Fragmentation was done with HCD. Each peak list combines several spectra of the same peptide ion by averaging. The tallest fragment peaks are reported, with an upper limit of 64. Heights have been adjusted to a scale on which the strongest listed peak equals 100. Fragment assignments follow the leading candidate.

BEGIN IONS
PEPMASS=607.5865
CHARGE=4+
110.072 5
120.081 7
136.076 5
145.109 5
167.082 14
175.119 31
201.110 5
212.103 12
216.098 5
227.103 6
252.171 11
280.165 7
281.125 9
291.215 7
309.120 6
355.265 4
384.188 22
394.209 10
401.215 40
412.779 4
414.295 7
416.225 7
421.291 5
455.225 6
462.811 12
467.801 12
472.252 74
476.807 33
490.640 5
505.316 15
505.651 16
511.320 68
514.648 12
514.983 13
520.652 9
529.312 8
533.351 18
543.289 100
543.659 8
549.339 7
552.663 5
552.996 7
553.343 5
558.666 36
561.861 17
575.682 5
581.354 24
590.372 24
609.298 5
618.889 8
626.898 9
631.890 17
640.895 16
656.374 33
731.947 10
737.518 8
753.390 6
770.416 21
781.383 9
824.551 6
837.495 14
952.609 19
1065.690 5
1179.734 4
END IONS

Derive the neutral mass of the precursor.
2426.317 Da = 4 × (m/z − 1.00728).

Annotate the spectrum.
175.119 -> y1, 401.215 -> y3, 201.110 -> y3²⁺, 472.252 -> y4, 543.289 -> y5, 656.374 -> y6, 770.416 -> y7, 414.295 -> b2, 737.518 -> b5, 824.551 -> b6, 412.779 -> b6²⁺, 952.609 -> b7, 476.807 -> b7²⁺, 1065.690 -> b8, 533.351 -> b8²⁺, 561.861 -> b9²⁺, 1179.734 -> b10, 590.372 -> b10²⁺, 640.895 -> b11²⁺, 384.188 -> y3-NH3, 455.225 -> y4-NH3, 753.390 -> y7-NH3, 467.801 -> b7-H2O²⁺, 553.343 -> b9-NH3²⁺, 631.890 -> b11-H2O²⁺, 731.947 -> b13-H3PO4²⁺, 837.495 -> b15-H3PO4²⁺, 212.103 -> internal PN, 216.098 -> internal SQ, 227.103 -> internal PE, 145.109 -> intact tag

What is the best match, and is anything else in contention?
[+144.1021]-LRPLLSQLGGTLS[+79.9663]PNLAAPER
Certainty: 90%
Other possibilities: [+144.1021]-LRPLLSQLGGT[+79.9663]LSPNLAAPER (10%)